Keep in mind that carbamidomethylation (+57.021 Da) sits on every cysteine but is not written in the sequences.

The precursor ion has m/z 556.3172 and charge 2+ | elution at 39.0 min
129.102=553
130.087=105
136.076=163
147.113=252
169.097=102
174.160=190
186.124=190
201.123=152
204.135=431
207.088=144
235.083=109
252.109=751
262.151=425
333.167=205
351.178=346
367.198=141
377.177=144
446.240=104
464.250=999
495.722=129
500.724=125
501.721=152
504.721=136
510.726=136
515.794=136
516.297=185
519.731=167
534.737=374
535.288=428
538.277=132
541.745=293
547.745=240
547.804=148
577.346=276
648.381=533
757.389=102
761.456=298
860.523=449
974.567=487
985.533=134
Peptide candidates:
1. HNVLIAPYGK (0.99)
Theoretical neutral mass: 1110.6186 Da
Precursor error: +1.1 ppm
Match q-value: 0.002
Source protein: Emp24p (EMP24, Q59V63)
Residues: 19-28
Organism: Candida albicans
Neutral mass: 1110.620 Da
Termini: one end was not made by the enzyme
Stretches of unproven order: none
Identified fragments: 464.25 -> y4 | 252.11 -> b2 | 129.10 -> y1-18 | 648.38 -> b6 | 974.57 -> y9 | 860.52 -> y8 | 204.14 -> y2 | 535.29 -> y5 | 351.18 -> b3 | 761.46 -> y7 | 577.35 -> b5 | 147.11 -> y1 | 333.17 -> b3-18 | 186.12 -> y2-18 | 136.08 -> immonium Y | 547.80 -> precursor-17^2+ | 367.20 -> y3 | 235.08 -> b2-17 | 130.09 -> y1-17 | 446.24 -> b8-17^2+ | 169.10 -> internal AP

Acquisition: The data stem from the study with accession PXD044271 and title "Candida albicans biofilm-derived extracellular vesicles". Species: Candida albicans. Recorded for this sample: strain: SC5314; material: biofilm-derived extracellular vesicles; medium: RPMI 1640 with HEPES; time: 48 h biofilm growth. The digest was prepared with trypsin. These spectra were measured on Q Exactive HF.